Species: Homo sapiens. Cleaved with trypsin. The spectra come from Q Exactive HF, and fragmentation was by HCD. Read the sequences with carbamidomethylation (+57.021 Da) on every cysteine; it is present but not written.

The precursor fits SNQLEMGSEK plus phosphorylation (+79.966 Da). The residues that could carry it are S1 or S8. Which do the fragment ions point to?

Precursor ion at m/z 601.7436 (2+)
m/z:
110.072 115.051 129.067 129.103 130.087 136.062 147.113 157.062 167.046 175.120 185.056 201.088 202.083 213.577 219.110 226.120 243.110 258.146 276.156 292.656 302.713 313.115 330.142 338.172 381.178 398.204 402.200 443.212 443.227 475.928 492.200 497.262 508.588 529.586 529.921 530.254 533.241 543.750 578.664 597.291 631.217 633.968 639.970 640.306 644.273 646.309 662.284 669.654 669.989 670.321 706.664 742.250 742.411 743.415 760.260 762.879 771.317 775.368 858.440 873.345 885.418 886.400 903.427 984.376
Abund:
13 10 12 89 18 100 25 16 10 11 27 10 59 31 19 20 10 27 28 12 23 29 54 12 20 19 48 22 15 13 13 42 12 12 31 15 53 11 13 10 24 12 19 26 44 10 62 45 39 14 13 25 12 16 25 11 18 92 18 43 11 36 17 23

The modification must be on S8, not on S1, to fit b2 at 202.083, b3 at 330.142 and y7 at 873.345. Answer: S8 (SNQLEMGS(ph)EK).

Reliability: 99%
Matched peaks: 147.113 = y1, 276.156 = y2, 631.217 = y5, 760.260 = y6, 873.345 = y7, 202.083 = b2, 330.142 = b3, 443.227 = b4, 129.103 = y1-H2O, 130.087 = y1-NH3, 258.146 = y2-H2O, 402.200 = y4-H3PO4, 533.241 = y5-H3PO4, 662.284 = y6-H3PO4, 742.250 = y6-H2O, 775.368 = y7-H3PO4, 903.427 = y8-H3PO4, 984.376 = y8-NH3, 492.200 = y8-H2O(2+), 185.056 = b2-NH3, 313.115 = b3-NH3, 243.110 = internal NQ